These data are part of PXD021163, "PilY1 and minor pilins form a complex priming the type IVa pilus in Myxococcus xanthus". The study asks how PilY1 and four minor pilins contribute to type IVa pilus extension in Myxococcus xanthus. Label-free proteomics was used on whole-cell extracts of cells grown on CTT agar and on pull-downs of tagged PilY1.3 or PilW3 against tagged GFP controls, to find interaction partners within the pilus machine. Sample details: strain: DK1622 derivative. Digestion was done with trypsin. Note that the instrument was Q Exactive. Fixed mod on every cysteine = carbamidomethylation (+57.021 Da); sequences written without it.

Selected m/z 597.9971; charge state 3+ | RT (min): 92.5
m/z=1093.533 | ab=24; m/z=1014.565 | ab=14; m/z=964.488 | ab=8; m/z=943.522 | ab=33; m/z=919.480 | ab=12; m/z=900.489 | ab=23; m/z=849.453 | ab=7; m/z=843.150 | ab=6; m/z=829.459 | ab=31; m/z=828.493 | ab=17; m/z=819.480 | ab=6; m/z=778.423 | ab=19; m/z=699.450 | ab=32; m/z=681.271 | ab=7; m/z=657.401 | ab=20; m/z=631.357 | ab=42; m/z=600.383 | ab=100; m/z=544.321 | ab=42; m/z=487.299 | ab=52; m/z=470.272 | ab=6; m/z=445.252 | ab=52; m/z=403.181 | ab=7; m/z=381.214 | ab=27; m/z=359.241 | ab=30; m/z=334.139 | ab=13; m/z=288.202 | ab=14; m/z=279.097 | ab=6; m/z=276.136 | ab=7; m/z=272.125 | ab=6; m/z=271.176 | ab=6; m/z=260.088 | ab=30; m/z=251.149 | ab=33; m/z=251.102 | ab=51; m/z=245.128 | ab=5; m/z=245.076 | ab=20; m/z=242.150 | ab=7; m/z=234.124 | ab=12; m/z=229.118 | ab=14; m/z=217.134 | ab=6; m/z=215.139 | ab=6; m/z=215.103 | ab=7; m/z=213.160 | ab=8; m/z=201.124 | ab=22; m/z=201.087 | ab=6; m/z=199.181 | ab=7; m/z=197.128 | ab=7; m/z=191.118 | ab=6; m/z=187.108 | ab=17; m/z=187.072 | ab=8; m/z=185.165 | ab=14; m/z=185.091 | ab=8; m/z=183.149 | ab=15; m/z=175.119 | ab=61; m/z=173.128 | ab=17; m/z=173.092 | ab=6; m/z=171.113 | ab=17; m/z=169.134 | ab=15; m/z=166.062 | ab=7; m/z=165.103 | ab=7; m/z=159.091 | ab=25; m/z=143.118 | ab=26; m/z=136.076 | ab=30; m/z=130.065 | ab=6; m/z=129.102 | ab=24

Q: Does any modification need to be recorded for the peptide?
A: None to report.

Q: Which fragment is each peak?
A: 175.119 y1 +R; 288.202 y2 +L; 359.241 y3 +A; 487.299 y4 +Q; 600.383 y5 +L; 699.450 y6 +V; 828.493 y7 +E; 943.522 y8 +D; 1014.565 y9 +A; 251.149 b2 +IH; 631.357 b6; 778.423 b7 +F; 849.453 b8 +A; 964.488 b9 +D; 1093.533 b10 +E; 271.176 y2-NH3; 470.272 y4-NH3; 169.134 int PV-CO; 185.091 int PS; 185.165 int VL-CO; 187.072 int AD; 197.128 int PV; 201.124 int EV-CO; 213.160 int VL; 229.118 int EV; 242.150 int LQ; 245.076 int DE; 334.139 int FAD; 381.214 int PSPV

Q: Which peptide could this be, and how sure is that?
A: IHPSPVFADEVLQALR
Confidence in the match: 99%
Alternatives: -
Probable second peptide in the scan: DYSSLDIVAGDLVGNVR [z=3] - 279.097 b2; 445.252 y4; 544.321 y5; 657.401 y6; 681.271 b6; 900.489 y9